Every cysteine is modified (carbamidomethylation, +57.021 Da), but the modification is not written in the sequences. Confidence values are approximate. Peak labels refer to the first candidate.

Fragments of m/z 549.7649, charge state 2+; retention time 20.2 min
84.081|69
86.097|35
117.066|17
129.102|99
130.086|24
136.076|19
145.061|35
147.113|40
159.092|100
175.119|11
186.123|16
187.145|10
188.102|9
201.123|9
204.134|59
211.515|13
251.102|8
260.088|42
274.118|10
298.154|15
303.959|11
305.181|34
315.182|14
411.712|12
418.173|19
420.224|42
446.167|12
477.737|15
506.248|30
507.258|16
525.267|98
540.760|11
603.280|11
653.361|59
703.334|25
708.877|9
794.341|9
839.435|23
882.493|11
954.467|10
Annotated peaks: y_1 at 147.113, y_2 at 204.134, y_3 at 305.181, y_5 at 525.267, y_6 at 653.361, y_7 at 839.435, y_7^2 at 420.224, y_8 at 954.467, y_8^2 at 477.737, y_9^2 at 506.248, b_2 at 145.061, b_3 at 260.088, b_4 at 446.167, b_7 at 794.341, y_1-18 at 129.102, y_1-17 at 130.086, y_2-18 at 186.123, y_5-18 at 507.258, y_7-17^2 at 411.712, a_2 at 117.066, a_4 at 418.173, parent-18^2 at 540.760, internal-WK at 315.182, imm. K-17 at 84.081, imm. Y at 136.076, imm. W at 159.092
Leading candidate: SGDWKGYTGK 99%
Precursor mass error: +1.0 ppm
Share of listed intensity explained: 83%
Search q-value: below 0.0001
Order not fixed by the main ion series: G6-Y7

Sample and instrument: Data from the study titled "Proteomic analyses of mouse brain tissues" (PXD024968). The sample was taken from Mus musculus. Enzymatic digestion was performed using trypsin. How were the spectra acquired? On Q Exactive HF, using HCD.